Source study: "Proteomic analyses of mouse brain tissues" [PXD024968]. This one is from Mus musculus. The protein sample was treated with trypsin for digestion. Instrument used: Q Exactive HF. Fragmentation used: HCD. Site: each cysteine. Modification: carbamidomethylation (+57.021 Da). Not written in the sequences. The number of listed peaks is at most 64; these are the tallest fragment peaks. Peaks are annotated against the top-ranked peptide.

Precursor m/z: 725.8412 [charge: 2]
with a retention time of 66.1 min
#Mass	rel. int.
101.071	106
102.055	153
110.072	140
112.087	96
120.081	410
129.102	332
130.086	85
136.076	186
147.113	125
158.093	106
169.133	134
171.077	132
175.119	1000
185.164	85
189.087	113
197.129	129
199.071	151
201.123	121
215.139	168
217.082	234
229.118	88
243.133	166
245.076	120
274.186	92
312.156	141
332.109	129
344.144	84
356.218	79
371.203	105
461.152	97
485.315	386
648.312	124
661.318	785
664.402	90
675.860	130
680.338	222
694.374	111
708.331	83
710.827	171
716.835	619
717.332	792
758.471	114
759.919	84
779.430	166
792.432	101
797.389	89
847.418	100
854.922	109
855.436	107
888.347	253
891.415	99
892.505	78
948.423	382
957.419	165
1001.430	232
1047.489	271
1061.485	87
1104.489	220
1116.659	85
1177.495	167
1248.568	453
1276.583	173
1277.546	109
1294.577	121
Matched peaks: none
Candidates: no peptide assigned